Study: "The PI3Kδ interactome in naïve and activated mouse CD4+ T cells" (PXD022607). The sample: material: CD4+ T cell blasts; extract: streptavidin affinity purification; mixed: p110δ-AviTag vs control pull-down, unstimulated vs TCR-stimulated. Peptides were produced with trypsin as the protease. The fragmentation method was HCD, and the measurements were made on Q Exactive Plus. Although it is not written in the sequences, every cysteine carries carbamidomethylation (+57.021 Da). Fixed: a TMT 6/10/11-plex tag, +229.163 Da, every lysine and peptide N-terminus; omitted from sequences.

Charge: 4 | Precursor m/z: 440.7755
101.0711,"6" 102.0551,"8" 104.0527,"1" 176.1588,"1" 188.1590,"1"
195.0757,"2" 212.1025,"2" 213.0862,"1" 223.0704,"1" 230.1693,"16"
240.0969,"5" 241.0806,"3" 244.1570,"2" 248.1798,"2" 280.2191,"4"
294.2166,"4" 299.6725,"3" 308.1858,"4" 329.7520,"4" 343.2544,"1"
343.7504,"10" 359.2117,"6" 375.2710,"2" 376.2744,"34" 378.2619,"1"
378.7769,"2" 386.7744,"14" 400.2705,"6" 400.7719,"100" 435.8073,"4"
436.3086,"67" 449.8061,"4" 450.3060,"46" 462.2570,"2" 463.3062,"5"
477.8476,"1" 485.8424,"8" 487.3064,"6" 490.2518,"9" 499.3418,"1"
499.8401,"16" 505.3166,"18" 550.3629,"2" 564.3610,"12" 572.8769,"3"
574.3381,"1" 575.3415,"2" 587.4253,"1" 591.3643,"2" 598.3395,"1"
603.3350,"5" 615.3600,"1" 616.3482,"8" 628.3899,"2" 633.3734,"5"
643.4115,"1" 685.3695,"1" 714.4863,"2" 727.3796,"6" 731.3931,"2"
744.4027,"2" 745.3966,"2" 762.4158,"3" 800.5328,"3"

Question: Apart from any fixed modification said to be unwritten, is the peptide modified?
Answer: No, none to report.

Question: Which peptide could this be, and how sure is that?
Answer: {"KVNVVEQEK": 0.99}

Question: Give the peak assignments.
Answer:
  400.7719 b3(2+)
  450.3060 b4(2+)
  376.2744 y1
  505.3166 y2
  230.1693 intact tag
  499.8401 b5(2+)
  564.3610 b6(2+)
  343.7504 b2(2+)
  102.0551 Imm-E
  616.3482 y3-NH3
  101.0711 Imm-Q
  487.3064 y2-H2O
  633.3734 y3
  308.1858 y3-H2O(2+)
  294.2166 b1(2+)
  762.4158 y4
  800.5328 b3
  744.4027 y4-H2O
  244.1570 y2-H2O(2+)
  745.3966 y4-NH3
  628.3899 b7(2+)
  587.4253 b1
  615.3600 y3-H2O